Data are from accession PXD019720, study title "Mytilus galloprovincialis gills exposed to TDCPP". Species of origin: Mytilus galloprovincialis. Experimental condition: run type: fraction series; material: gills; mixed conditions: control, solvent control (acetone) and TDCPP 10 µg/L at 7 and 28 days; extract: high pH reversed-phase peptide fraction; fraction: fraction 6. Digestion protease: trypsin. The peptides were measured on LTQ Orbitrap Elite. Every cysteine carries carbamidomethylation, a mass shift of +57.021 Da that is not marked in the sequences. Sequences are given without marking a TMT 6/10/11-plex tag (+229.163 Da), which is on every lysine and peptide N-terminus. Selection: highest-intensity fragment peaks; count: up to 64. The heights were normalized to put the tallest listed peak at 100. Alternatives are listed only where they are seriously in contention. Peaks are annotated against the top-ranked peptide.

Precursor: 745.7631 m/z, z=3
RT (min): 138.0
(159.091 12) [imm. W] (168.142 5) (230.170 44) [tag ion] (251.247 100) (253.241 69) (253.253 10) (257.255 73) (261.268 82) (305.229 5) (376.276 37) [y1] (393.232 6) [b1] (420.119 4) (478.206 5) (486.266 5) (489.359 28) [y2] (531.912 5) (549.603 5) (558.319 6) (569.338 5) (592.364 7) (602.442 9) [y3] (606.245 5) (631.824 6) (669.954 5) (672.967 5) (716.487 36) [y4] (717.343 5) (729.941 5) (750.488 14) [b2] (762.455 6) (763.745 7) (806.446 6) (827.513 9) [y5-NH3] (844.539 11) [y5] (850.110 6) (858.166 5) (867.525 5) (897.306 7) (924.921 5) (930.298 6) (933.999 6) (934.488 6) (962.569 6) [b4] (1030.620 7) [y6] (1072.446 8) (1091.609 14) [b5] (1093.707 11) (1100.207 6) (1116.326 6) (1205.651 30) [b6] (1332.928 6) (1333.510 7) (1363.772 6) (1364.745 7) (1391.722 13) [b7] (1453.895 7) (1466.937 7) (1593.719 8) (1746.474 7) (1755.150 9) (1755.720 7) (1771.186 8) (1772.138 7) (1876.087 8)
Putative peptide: YKPDENWQNLIK
Probability: 0.99
Modifications: only the fixed ones
Formula: C95[13C]12H166N21[15N]3O27
Monoisotopic mass: 2234.2668 Da
Precursor mass error: +0.3 ppm
Intensity explained: 31%
Bond coverage: 10 of 11
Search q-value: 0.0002
Protein: Receptor-interacting serine/threonine-protein kinase 5 (MGAL_10B022199, A0A8B6D3Z5)
Observed mass: 2234.267 Da